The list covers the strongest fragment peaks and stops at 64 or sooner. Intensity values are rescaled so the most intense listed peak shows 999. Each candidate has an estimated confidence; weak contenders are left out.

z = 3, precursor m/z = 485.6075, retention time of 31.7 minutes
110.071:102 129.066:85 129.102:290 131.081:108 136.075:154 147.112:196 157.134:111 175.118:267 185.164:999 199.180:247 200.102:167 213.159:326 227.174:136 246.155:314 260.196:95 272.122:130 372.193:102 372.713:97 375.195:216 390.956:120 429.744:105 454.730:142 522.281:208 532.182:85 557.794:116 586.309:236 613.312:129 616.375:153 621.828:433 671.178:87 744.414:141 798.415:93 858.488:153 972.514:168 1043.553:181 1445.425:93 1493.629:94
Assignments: {"a2": 185.164, "y12^2": 621.828, "b2": 213.159, "y2": 246.155, "y1": 175.118, "y11^2": 586.309, "y3": 375.195, "y9^2": 522.281, "y9": 1043.553, "y8": 972.514, "int AGA": 200.102, "y5": 616.375, "y12-NH3^2": 613.312, "y10^2": 557.794, "y7^2": 429.744, "int AG": 129.066}
Matches:
* VIAGAANNQLKEAR (99%)
Cleavages seen: 10 of 13; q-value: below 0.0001; Taxon: Bacillus atrophaeus; Neutral mass: 1453.801 Da; Residues whose order the peaks leave open: V1-I2, N8-Q9, L10-K11

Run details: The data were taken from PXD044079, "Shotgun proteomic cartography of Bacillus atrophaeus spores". The biological material was derived from Bacillus atrophaeus ATCC 9372. Experimental condition: strain: ATCC 9372; material: spores; extract: SDS-PAGE single band, trypsin digest. Proteolytic enzyme: trypsin. The spectra were recorded on Q Exactive HF.